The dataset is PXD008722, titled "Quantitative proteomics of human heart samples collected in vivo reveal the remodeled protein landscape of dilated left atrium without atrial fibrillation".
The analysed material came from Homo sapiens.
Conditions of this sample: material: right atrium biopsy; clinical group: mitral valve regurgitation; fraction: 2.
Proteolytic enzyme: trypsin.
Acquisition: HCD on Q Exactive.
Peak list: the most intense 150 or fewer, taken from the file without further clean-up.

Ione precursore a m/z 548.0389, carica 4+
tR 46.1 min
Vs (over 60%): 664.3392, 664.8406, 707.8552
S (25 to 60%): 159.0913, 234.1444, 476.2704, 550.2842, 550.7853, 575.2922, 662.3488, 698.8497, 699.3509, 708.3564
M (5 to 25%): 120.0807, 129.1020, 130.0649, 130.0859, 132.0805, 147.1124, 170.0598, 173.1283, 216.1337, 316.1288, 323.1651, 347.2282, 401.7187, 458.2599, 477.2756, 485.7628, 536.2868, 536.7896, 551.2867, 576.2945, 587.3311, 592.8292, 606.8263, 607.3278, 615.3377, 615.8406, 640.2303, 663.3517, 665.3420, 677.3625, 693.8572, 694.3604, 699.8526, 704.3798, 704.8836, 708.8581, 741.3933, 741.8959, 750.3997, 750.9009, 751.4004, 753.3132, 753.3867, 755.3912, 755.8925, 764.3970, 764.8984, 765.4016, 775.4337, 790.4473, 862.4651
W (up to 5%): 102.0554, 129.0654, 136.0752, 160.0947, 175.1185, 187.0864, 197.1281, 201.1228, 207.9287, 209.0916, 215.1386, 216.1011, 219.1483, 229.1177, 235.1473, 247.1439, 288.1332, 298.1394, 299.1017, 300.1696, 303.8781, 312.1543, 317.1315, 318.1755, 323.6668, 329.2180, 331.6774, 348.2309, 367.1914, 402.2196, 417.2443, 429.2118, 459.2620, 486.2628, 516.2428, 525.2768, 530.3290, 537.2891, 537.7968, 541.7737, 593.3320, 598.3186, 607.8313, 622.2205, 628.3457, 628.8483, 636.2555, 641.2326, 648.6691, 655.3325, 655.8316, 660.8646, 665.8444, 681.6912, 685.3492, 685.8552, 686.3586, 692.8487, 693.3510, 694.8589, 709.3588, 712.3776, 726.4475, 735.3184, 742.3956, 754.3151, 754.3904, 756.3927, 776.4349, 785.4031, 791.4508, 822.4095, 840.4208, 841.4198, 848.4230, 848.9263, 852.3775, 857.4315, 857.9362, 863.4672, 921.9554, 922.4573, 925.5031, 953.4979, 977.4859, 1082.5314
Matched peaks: y1 +K = 147.1124, y2 +S = 234.1444, y3 +I = 347.2282, y4 +E = 476.2704, y5 +W = 662.3488, y5²⁺ = 331.6774, y6 +L = 775.4337, y7 +S = 862.4651, y8 +D = 977.4859, b2 +FV = 247.1439, b5 +RGD = 575.2922, b7²⁺ +AR = 401.7187, b9²⁺ +PA = 485.7628, b10²⁺ +E = 550.2842, b10³⁺ = 367.1914, b11²⁺ +I = 606.8263, b12²⁺ +D = 664.3392, b13²⁺ +S = 707.8552, b14²⁺ +L = 764.3970, b15²⁺ +W = 857.4315, b16²⁺ +E = 921.9554, y1-H2O = 129.1020, y1-NH3 = 130.0859, y2-H2O = 216.1337, y3-H2O = 329.2180, y4-H2O = 458.2599, y5-NH3²⁺ = 323.1651, y12-H2O²⁺ = 685.3492, b7-NH3 = 785.4031, b9-NH3 = 953.4979, b10-NH3 = 1082.5314, b10-NH3²⁺ = 541.7737, b11-NH3²⁺ = 598.3186, b12-H2O²⁺ = 655.3325, b12-NH3²⁺ = 655.8316, b13-H2O²⁺ = 698.8497, b14-H2O²⁺ = 755.3912, a2 = 219.1483, internal SL-CO = 173.1283, internal SL = 201.1228, internal ID = 229.1177, internal WE-CO = 288.1332, internal PAE = 298.1394, internal LW = 300.1696, internal WE = 316.1288, internal LWE = 429.2118, internal SLWE = 516.2428, Imm-E = 102.0554, Imm-F = 120.0807, Imm-W = 159.0913, Imm-W 13C = 160.0947, y2 13C = 235.1473, internal WE 13C = 317.1315, y5-NH3²⁺ 13C = 323.6668, y3 13C = 348.2309, b7²⁺ 13C = 402.2196, y4-H2O 13C = 459.2620, y4 13C = 477.2756, b9²⁺ 13C = 486.2628, b10²⁺ 13C = 550.7853, b10²⁺ 13C2 = 551.2867, b5 13C = 576.2945, b11²⁺ 13C = 607.3278, b11²⁺ 13C2 = 607.8313, y5 13C = 663.3517, b12²⁺ 13C = 664.8406, b12²⁺ 13C2 = 665.3420, b12²⁺ 13C3 = 665.8444, y12-H2O²⁺ 13C = 685.8552, y12-H2O²⁺ 13C2 = 686.3586, b13-H2O²⁺ 13C = 699.3509, b13-H2O²⁺ 13C2 = 699.8526, b13²⁺ 13C = 708.3564, b13²⁺ 13C2 = 708.8581, b13²⁺ 13C3 = 709.3588, b14-H2O²⁺ 13C = 755.8925, b14-H2O²⁺ 13C2 = 756.3927, b14²⁺ 13C = 764.8984, b14²⁺ 13C2 = 765.4016, y6 13C = 776.4349, b15²⁺ 13C = 857.9362, y7 13C = 863.4672, b16²⁺ 13C = 922.4573
Call: FVRGDARPAEIDSLWEISK
Reliability: 0.99
PTMs: none
Chemical formula: C98H153N27O30
Calculated mass: 2188.1277 Da
Bond coverage: 13 of 18
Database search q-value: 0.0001
Measured neutral mass: 2188.126 Da